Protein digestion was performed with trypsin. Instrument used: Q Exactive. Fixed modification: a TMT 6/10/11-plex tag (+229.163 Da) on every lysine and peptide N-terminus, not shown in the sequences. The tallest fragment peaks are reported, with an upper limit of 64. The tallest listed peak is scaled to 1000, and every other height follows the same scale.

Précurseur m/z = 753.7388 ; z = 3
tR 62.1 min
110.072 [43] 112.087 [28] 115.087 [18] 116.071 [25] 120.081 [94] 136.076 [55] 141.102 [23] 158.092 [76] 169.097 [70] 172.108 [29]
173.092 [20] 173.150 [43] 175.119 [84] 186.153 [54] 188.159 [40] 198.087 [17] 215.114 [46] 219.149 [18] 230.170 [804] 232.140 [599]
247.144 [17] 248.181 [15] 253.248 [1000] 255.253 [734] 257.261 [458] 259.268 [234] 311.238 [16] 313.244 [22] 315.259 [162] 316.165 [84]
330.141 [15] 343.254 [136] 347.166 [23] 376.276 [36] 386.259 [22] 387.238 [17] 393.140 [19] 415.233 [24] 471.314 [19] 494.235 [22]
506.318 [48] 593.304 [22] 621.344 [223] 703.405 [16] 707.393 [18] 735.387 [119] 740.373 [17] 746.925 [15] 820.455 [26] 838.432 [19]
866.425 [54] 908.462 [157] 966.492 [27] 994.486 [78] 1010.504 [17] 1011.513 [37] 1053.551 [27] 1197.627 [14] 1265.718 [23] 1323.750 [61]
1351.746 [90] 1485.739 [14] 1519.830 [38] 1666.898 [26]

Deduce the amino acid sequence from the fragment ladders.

The uncharged mass of the precursor at m/z 753.7388 (3+) is 2258.195 Da.

The y ions, taken from the C-terminus, build up from water plus a proton (19.018):
y1 175.119: +156.101 = R
y2 232.140: +57.021 = G
y3 347.166: +115.026 = D
y4 494.235: +147.069 = F
y5 593.304: +99.069 = V
y6 740.373: +147.069 = F
y8 908.462: +168.089 = a gap consistent with A + P
y9 1265.718: +357.256 = K(+229.16)
Last y -> MH+ (whole peptide): 993.48 = an unassigned stretch

b series from the N-terminal end, starting value H+ (1.007):
b1 343.254: +342.247 = L/I with the terminal +229.16
b2 506.318: +163.064 = Y
b3 621.344: +115.026 = D
b4 735.387: +114.043 = N
b5 866.425: +131.038 = M
b6 994.486: +128.061 = Q
b7 1351.746: +357.260 = K(+229.16)
b9 1519.830: +168.084 = a gap consistent with A + P
b10 1666.898: +147.068 = F

Sequence with mass gaps: LYDNMQK<gap 168.084>FVFDGR. L = Leu or Ile.

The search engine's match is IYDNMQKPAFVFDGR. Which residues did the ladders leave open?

The gap of 168.084 is PA, calculated 168.090.
Calculated mass 2258.192 Da; observed 2258.195 Da.

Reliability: 99%
Peaks accounted for: 230.170: cleaved tag, 232.140: y2, 621.344: b3, 315.259: a1, 908.462: y8, 343.254: b1, 735.387: b4, 120.081: F immonium, 1351.746: b7, 175.119: y1, 316.165: int. PAF, 994.486: b6, 158.092: y1-NH3, 1323.750: a7, 136.076: Y immonium, 866.425: b5, 506.318: b2, 215.114: y2-NH3, 1519.830: b9, 112.087: R-NH3 immonium, 966.492: a6, 1666.898: b10, 415.233: int. PAFV, 347.166: y3, 1265.718: y9, 593.304: y5, 494.235: y4, 838.432: a5, 393.140: int. YDN, 707.393: a4, 740.373: y6, 330.141: y3-NH3